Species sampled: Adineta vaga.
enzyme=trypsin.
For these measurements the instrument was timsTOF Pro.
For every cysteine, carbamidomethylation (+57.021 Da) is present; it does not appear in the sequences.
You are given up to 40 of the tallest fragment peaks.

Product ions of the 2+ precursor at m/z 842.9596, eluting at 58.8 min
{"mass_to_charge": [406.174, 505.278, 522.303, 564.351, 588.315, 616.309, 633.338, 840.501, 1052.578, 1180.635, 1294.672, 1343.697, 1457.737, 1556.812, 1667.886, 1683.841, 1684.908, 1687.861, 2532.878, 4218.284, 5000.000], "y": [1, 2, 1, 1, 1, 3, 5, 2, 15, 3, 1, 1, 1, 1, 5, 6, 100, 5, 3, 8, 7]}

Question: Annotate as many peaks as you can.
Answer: 1684.908 precursor+; 1052.578 y8+; 633.338 b5+; 1180.635 y9+; 616.309 b5-NH3+; 840.501 y6+; 505.278 b4+; 1457.737 y11+; 564.351 y4+; 1556.812 y12+; 1343.697 y10+; 406.174 int. NYQ

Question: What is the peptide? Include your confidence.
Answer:
1. KVNYQPDYIYLLR - 99%

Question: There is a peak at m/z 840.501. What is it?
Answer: m/z 840.501 is assigned as y6+, that is, the last 6 residues (YIYLLR), charge 1+.

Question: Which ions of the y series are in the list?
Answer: y4, y6, y8, y9, y10, y11 and y12.